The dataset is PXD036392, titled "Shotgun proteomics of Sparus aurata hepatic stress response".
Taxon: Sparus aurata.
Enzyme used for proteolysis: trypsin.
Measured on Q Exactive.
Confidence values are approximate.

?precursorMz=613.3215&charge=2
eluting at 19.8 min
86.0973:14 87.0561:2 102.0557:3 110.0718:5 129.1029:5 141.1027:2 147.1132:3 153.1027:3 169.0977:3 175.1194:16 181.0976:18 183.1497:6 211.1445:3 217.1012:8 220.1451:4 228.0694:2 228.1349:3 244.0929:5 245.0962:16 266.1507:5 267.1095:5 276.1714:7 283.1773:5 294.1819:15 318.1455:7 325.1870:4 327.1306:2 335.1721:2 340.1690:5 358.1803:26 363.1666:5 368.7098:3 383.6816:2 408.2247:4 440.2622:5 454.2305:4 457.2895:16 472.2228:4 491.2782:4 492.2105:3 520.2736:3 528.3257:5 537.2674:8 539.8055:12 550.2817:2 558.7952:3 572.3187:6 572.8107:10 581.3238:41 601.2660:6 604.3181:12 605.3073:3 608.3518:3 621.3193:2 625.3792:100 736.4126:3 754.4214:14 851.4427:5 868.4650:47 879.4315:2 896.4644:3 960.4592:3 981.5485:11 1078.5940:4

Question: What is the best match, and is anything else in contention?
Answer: M[Oxidation]PINEPAPGKR - 99%

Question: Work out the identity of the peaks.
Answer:
86.0973  imm. L/I
87.0561  imm. N
102.0557  imm. E
141.1027  internal-PA-CO
169.0977  internal-PA
175.1194  y1
181.0976  b2-CH4SO
183.1497  internal-PI-CO
211.1445  internal-PI
217.1012  a2
228.1349  internal-IN
244.0929  internal-NE
245.0962  b2
266.1507  internal-PAP
283.1773  internal-PGK
294.1819  b3-CH4SO
325.1870  internal-PIN
340.1690  b3-H2O
358.1803  b3
368.7098  y7-H2O²⁺
408.2247  b4-CH4SO
440.2622  y4-NH3
454.2305  internal-PINE
457.2895  y4
472.2228  b4
491.2782  y9²⁺
528.3257  y5
537.2674  b5-CH4SO
539.8055  y10²⁺
581.3238  parent-CH4SO²⁺
601.2660  b5
604.3181  parent-H2O²⁺
608.3518  y6-NH3
625.3792  y6
736.4126  y7-H2O
754.4214  y7
851.4427  y8-NH3
868.4650  y8
981.5485  y9
1078.5940  y10

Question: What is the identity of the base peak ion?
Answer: m/z 625.3792 is identified as y6, representing the last 6 residues (PAPGKR), charge 1+.

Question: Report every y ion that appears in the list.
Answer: y1, y4, y5, y6, y7, y8, y9 and y10.

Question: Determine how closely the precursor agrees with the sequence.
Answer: The calculated value is m/z 613.3215, and the resulting error is 0.0 ppm.